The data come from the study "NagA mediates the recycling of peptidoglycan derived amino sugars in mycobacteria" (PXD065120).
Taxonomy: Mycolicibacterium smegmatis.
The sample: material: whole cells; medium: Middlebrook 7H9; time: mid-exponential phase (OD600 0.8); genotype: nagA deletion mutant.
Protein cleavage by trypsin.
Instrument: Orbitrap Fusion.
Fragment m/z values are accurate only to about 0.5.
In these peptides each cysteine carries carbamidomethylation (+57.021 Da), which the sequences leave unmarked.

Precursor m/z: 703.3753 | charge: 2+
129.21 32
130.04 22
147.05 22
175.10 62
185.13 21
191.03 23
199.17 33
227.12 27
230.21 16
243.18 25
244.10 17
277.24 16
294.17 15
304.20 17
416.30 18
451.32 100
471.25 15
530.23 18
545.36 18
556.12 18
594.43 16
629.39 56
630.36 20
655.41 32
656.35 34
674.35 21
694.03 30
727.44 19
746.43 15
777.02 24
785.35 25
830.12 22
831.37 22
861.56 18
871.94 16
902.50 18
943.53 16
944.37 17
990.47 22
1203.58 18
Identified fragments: 451.32: y7++; 175.10: y1; 656.35: y5-H2O; 199.17: a2; 694.03: precursor-H2O++; 227.12: b2; 990.47: b8; 674.35: y5; 727.44: y6-H2O; 861.56: b7; 1203.58: a10; 545.36: y4; 416.30: y3
Possible peptides:
  LLYDRAEEQIR, confident, 99%
Modified residues: none | Molecular formula: C61H100N18O20 | Precursor error: -0.1 ppm | Bond coverage: 6 of 10 | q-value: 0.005 | Protein: PgPepO oligopeptidase Metallo peptidase MEROPS family M13 (MSMEI_0227, I7FCS2) | Location: 59-69 | Organism: Mycolicibacterium smegmatis | Stretches of unproven order: Y3-D4, R5-A6, Q9-I10